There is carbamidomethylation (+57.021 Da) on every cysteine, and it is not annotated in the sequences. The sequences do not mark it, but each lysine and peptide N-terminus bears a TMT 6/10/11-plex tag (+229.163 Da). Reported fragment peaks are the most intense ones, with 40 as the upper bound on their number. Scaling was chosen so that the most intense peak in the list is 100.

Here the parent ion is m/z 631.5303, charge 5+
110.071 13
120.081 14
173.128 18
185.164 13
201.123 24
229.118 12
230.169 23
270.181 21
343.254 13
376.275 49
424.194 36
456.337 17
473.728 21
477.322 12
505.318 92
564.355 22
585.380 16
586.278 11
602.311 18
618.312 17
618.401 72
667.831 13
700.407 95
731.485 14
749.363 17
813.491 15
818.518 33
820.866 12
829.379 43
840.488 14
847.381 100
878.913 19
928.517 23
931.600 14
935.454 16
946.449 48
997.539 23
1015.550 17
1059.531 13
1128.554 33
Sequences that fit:
* ILEDLDSLGVLVCYMHNHNHSTK (99%)
Mods: only the fixed ones
Monoisotopic mass: 3152.6153 Da
Intensity explained: 51%
Backbone bonds with an ion: 16 of 22
Organism: Mus musculus
Observed mass: 3152.615 Da
Fragment assignments:
700.407 → b4
376.275 → y1
829.379 → y11^2
201.123 → int SL
997.539 → b7-18
230.169 → whole tag
928.517 → b6
564.355 → y3
270.181 → int LGV
878.913 → y12^2
173.128 → int SL-28
602.311 → y8^2
1015.550 → b7
456.337 → b2
749.363 → y10^2
585.380 → b3
935.454 → y13^2
813.491 → b5
110.071 → Imm-H
667.831 → y9^2
343.254 → b1
229.118 → int DL
477.322 → y2
820.866 → y11-17^2
586.278 → y12^3

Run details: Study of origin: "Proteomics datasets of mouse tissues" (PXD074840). Biological source: Mus musculus. Recorded for this sample: strain: C57BL/6N; sex: male and female mixed in TMT set. The protease here was trypsin. Instrument = Orbitrap Exploris 240; fragmentation = HCD.